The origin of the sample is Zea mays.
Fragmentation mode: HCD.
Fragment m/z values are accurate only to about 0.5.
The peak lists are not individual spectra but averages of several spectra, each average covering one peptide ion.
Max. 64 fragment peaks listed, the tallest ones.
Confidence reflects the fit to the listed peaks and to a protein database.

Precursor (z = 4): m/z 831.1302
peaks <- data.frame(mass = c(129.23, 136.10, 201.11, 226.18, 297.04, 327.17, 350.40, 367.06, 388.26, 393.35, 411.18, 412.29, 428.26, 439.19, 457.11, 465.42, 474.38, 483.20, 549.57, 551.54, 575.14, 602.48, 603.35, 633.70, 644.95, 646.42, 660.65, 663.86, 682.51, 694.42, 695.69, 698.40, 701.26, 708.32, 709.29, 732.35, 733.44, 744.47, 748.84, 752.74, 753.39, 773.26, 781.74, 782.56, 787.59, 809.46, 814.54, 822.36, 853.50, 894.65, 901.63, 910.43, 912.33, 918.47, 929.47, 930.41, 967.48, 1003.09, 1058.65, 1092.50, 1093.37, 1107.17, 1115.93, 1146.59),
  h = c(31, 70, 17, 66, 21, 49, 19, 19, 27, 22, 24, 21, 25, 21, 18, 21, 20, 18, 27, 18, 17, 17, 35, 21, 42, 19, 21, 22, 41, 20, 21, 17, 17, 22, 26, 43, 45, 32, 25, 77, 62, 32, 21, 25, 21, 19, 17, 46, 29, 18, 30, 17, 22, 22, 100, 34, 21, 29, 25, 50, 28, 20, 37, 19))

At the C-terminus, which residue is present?
K = lysine.

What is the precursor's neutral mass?
3320.492 Da, the result of (m/z minus 1.00728) times 4.

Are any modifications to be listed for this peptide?
The answer is no.

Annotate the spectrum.
388.26 (y3), 732.35 (y6), 918.47 (y8), 1146.59 (y10), 910.43 (y17 2+), 967.48 (y18 2+), 1003.09 (y19 2+), 1115.93 (y21 2+), 744.47 (y21 3+), 474.38 (b4), 603.35 (b5), 929.47 (b8), 465.42 (b8 2+), 1092.50 (b9), 129.23 (y1-H2O), 912.33 (b8-NH3), 809.46 (y15 2+ or b14 2+), 814.54 (b7 or y7-NH3), 136.10 (imm(Y)), 930.41 (b8 iso1), 1093.37 (b9 iso1)

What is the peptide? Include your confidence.
KTEDEPNDYPQANDSLPSSSNNSVNDDKLK
Probability: 99%

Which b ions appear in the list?
b4, b5, b8 and b9.

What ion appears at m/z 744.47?
m/z 744.47 = y21 3+; the last 21 residues (PQANDSLPSSSNNSVNDDKLK), charge 3+.

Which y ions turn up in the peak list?
y3, y6, y8, y10, y17, y18, y19 and y21.